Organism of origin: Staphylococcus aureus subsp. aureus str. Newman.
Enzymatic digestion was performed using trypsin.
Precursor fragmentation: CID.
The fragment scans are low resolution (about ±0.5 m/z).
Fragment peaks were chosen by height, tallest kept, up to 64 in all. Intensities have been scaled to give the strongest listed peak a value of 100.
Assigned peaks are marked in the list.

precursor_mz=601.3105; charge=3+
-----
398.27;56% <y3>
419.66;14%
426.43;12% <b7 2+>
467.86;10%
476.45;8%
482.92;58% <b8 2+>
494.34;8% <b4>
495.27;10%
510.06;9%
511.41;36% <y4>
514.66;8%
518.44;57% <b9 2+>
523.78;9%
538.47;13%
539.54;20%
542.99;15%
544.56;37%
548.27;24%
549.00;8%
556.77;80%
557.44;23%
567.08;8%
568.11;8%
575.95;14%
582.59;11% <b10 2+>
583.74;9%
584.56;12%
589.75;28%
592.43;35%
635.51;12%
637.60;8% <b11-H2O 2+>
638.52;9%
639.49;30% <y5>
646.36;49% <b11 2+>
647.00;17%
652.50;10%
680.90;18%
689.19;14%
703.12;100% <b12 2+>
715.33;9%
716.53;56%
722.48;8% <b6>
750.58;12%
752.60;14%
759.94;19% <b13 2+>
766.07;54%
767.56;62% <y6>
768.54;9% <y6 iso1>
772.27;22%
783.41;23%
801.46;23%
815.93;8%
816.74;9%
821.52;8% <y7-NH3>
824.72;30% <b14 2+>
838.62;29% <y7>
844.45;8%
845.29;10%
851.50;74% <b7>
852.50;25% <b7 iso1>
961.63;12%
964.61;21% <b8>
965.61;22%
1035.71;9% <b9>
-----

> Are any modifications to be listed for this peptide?
Yes, this peptide has a heavy SILAC label on K15.

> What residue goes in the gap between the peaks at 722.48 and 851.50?
The spacing comes out at 129.02. That corresponds to glutamate (E), residue mass 129.04.

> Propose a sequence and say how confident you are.
HNLEIDELAQQLNEK[Label:13C(6)15N(2)]
P(correct): 99%

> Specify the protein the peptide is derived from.
Uncharacterized protein (NWMN_0365, A0A0H3K6X7), residues 13 to 27.

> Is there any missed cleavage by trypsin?
None.